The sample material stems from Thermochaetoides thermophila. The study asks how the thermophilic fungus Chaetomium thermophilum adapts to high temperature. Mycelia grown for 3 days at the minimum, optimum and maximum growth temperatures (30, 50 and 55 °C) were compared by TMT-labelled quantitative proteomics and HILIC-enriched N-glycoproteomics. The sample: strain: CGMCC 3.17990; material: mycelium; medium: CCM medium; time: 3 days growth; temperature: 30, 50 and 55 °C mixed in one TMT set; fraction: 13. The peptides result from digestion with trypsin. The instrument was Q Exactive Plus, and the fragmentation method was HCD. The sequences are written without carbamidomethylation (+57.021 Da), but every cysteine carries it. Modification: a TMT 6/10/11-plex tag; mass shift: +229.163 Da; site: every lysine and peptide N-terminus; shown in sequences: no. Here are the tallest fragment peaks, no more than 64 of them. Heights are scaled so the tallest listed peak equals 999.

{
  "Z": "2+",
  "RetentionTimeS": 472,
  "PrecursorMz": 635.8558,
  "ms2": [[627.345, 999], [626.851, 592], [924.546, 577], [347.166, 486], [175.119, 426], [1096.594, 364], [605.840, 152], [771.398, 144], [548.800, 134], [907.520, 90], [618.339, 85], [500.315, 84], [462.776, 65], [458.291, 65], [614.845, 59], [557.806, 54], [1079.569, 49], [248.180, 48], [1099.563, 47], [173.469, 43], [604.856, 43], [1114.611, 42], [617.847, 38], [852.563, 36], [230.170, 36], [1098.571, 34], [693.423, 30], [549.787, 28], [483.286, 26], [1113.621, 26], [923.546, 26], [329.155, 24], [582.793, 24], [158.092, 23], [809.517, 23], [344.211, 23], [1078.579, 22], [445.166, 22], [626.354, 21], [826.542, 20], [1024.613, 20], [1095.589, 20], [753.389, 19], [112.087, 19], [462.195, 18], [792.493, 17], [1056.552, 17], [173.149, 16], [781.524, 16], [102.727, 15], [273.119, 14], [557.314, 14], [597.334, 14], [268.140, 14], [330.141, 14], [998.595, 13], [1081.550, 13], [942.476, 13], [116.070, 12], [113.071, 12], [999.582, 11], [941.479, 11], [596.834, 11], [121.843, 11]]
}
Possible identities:
* NRPLVDGDR (prob. 0.99)
Elemental formula: C50[13C]4H92N17[15N]O17
Calculated mass: 1269.6992 Da
Matched intensity: 79%
Source protein: Fe2OG dioxygenase domain-containing protein (CTHT_0047190, G0S9U3)
Location: 74-82
Neutral mass: 1269.697 Da
Order taken from the database: P3-V5, G7-D8
Assignments: 627.35: precursor-NH3 2+ | 626.85: precursor-H2O 2+ | 924.55: b(6) | 347.17: y(3) | 175.12: y(1) | 1096.59: b(8) | 771.40: y(7) | 548.80: b(8) 2+ | 907.52: b(6)-NH3 | 500.32: b(2) | 462.78: b(6) 2+ | 1079.57: b(8)-NH3 | 230.17: intact tag | 693.42: b(4)-NH3 | 483.29: b(2)-NH3 | 329.16: y(3)-H2O | 158.09: y(1)-NH3 | 809.52: b(5) | 344.21: b(1) | 1078.58: b(8)-H2O | 445.17: y(4)-NH3 | 753.39: y(7)-H2O | 112.09: R-NH3 immonium | 462.20: y(4) | 792.49: b(5)-NH3 | 781.52: a(5) | 273.12: y(2)-NH3 | 330.14: y(3)-NH3